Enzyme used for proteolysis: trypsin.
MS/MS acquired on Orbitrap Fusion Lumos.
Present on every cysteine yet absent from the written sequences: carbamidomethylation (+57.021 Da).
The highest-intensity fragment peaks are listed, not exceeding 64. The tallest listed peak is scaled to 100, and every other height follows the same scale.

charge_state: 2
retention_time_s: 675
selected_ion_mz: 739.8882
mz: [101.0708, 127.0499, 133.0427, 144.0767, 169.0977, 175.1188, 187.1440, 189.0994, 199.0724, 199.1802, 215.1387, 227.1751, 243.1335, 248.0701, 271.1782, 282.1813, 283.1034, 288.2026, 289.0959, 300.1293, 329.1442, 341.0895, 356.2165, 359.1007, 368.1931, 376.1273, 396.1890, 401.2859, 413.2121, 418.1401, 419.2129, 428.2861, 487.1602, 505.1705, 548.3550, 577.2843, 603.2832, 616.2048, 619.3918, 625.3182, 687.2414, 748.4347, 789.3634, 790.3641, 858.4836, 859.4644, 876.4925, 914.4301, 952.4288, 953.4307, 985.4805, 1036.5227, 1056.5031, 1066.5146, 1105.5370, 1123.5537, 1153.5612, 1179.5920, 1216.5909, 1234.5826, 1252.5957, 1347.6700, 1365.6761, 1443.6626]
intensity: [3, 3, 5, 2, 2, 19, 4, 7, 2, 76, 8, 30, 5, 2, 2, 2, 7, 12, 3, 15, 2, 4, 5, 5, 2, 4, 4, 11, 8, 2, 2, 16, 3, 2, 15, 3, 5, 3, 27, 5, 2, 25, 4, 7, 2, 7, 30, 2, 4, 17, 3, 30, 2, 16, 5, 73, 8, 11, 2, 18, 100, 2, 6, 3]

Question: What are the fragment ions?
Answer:
ion	m/z
y1 +R	175.12
y2 +L	288.20
y3 +I	401.29
y4 +F	548.36
y5 +A	619.39
y6 +E	748.43
y7 +Q	876.49
y8 +C	1036.52
y9 +S	1123.55
y10 +E	1252.60
y11 +I	1365.68
b2 +II	227.18
b3 +E	356.22
b5 +SC	603.28
y2-NH3	271.18
y7-H2O	858.48
y7-NH3	859.46
y9-H2O	1105.54
y10-H2O	1234.58
y11-H2O	1347.67
a2	199.18
internal IE-CO	215.14
internal IE	243.13
internal SC	248.07
internal CQ	289.10
internal QEA	329.14
internal SCQ	376.13
internal CQE	418.14
internal ESCQ	505.17
immonium Q	101.07
immonium C(cam)	133.04

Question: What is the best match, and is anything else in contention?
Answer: IIESCQEAFILR
Match confidence: 0.99

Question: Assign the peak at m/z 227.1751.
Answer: The peak at m/z 227.1751 comes from b2, that is, the first 2 residues (II), charge 1+.

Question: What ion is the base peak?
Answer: The m/z 1252.5957 peak is y10, meaning the last 10 residues (ESCQEAFILR), charge 1+.

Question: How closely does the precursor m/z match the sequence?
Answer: The m/z should be 739.8872 in theory, so the error is +1.3 ppm.

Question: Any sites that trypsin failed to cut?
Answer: None present.